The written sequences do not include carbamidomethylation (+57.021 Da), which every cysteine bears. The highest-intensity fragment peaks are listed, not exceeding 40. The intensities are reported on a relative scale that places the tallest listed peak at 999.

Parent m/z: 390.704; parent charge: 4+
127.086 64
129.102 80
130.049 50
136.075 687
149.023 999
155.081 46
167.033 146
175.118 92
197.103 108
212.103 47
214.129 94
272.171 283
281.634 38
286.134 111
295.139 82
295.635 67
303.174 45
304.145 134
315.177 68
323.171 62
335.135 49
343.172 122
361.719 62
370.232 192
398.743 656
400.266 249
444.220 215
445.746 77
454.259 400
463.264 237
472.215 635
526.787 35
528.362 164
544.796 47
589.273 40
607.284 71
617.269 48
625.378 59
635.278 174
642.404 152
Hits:
* GREEYEGPNKKPR 99%
Mods: none
Share of listed intensity explained: 71%
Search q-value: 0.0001
Protein: Splicing factor, proline- and glutamine-rich (SFPQ, P23246)
Position in protein: 694-706
Precursor neutral mass: 1558.787 Da
What each peak is:
- 127.086: int. GP-CO
- 136.075: Y immonium
- 155.081: int. GP
- 175.118: y1
- 197.103: b2-NH3
- 212.103: int. PN
- 214.129: b2
- 272.171: y2
- 315.177: a3
- 343.172: b3
- 361.719: y6-NH3^2
- 370.232: y6^2
- 398.743: y7^2
- 400.266: y3
- 444.220: a4
- 454.259: y8-H2O^2
- 463.264: y8^2
- 472.215: b4
- 528.362: y4
- 544.796: y9^2
- 607.284: a5
- 617.269: b5-H2O
- 625.378: y5-NH3
- 635.278: b5
- 642.404: y5

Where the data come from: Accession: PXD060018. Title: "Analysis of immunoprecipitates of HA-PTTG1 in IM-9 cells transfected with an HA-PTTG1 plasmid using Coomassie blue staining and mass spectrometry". The sample was taken from Homo sapiens. Sample details: strain: IM-9; material: cells; genotype: overexpression of HA-PTTG1; treatment: anti-HA immunoprecipitation (bait HA-PTTG1); extract: anti-HA agarose immunoprecipitate, SDS-PAGE gel bands. Proteolytic enzyme: trypsin. MS2 spectra: HCD, acquired on LTQ Orbitrap.